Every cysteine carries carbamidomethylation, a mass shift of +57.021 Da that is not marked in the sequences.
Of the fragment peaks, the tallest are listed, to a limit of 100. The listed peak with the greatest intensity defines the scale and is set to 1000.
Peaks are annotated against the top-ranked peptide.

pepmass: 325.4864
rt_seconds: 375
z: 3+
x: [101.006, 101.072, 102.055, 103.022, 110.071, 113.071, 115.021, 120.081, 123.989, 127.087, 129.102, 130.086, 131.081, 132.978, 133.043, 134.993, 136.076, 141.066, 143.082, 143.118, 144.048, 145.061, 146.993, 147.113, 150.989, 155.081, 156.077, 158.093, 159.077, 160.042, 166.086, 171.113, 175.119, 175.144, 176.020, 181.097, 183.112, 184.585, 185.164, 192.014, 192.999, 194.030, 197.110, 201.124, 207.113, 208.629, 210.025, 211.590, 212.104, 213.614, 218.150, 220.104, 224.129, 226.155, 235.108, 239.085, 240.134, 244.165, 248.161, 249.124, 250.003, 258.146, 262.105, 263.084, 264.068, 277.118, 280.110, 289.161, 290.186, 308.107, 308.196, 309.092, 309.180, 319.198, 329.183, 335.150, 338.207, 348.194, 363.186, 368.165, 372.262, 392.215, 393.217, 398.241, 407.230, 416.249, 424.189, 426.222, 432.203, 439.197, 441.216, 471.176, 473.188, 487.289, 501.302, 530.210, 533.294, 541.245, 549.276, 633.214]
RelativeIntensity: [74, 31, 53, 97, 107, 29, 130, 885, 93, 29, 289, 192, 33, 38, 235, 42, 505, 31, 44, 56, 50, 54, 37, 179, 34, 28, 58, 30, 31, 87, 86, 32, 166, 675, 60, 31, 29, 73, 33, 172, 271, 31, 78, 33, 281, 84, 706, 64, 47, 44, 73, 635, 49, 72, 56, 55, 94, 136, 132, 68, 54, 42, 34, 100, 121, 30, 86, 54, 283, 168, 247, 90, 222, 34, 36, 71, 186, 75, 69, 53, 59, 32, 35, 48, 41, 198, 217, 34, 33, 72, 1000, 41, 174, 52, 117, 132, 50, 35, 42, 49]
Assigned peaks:
175.119  y1 +R
289.161  y2 +N
426.222  y3 +H
213.614  y3++
541.245  y4 +D
335.150  y5++ +Q
158.093  y1-NH3
101.072  imm Q
110.071  imm H
120.081  imm F
Best match: FGTQDHNR
Certainty: 0.45
Precursor neutral mass: 973.437 Da

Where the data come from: organism=Arabidopsis thaliana. Experimental condition: material: anthers; time: flower stage 12-15; genotype: QQS overexpression (35S:QQS-GFP); extract: anti-GFP immunoprecipitation. enzyme=trypsin. Peptides were fragmented with HCD and the spectra were recorded on LTQ.